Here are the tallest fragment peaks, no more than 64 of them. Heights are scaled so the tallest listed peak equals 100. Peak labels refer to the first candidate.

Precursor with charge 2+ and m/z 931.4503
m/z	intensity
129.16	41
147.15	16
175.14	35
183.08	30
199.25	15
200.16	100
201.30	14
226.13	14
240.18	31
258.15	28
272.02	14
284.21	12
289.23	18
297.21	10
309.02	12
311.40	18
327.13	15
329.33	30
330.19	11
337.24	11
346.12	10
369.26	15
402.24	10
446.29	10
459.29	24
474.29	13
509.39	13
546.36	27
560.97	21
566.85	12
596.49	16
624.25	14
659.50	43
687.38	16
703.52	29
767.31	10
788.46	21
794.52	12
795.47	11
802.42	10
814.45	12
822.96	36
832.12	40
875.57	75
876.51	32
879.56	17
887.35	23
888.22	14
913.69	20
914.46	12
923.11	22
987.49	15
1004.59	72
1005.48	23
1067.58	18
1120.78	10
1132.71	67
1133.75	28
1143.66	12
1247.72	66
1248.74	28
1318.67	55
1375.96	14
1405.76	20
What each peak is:
* 175.14 = y1
* 289.23 = y2
* 459.29 = y4
* 546.36 = y5
* 659.50 = y6
* 788.46 = y7
* 875.57 = y8
* 1004.59 = y9
* 1132.71 = y10
* 566.85 = y10 2+
* 1247.72 = y11
* 1318.67 = y12
* 1405.76 = y13
* 703.52 = y13 2+
* 832.12 = y15 2+
* 200.16 = b2
* 329.33 = b3
* 987.49 = b9
* 183.08 = b2-NH3
* 876.51 = y8 isotope
* 1005.48 = y9 isotope
* 1133.75 = y10 isotope
* 1248.74 = y11 isotope
Candidate: AQEQSADKESELSAVNR
Confidence: very high, 99%
Other contenders: -
Modifications: none; Elemental formula: C74H124N24O32; Error: +2.5 ppm; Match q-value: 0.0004; Stretches of unproven order: A1-Q2, A14-V15

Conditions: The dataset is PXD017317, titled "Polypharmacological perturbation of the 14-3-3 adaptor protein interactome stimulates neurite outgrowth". The sample is from Rattus norvegicus. The sample: material: cortical neuron lysate; time: 7 days in vitro; extract: GST-14-3-3 epsilon pull-down. Proteolysis: trypsin. The instrument in this experiment was Orbitrap Fusion. Expect fragment mass errors of up to 0.5 m/z.